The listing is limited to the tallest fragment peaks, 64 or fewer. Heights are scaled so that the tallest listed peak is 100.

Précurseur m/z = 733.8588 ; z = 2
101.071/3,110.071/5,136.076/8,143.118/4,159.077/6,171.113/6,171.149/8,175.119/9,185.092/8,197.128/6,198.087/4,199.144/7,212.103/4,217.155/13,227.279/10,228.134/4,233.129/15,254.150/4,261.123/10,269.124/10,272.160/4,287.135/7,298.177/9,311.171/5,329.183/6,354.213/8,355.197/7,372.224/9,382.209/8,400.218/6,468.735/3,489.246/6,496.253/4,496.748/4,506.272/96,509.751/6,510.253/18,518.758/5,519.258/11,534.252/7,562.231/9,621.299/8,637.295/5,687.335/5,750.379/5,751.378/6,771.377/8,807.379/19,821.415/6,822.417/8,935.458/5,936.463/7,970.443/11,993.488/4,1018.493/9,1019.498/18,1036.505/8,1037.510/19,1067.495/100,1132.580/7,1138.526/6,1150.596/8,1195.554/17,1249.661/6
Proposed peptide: TGLGAPYWDPYAR [99%]
Molecular formula: C69H95N17O19
Calculated mass: 1465.6990 Da
Share of listed intensity explained: 57%
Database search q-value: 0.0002
Termini: one end was not made by the enzyme
Marked peaks:
- y1, 175.119
- y4, 506.272
- y5, 621.299
- y6, 807.379
- y7, 970.443
- y8, 1067.495
- y8^2+, 534.252
- y9, 1138.526
- y10, 1195.554
- b2, 159.077
- b3, 272.160
- b4, 329.183
- b5, 400.218
- y4-NH3, 489.246
- b3-H2O, 254.150
- b4-H2O, 311.171
- b5-H2O, 382.209
- a5, 372.224
- internal GL-CO, 143.118
- internal GL, 171.113
- internal GLG, 228.134
- internal PY-CO, 233.129
- internal PY, 261.123
- internal PYWD, 562.231
- imm. Y, 136.076

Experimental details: Proteins were cut into peptides with trypsin. Fragmented using HCD.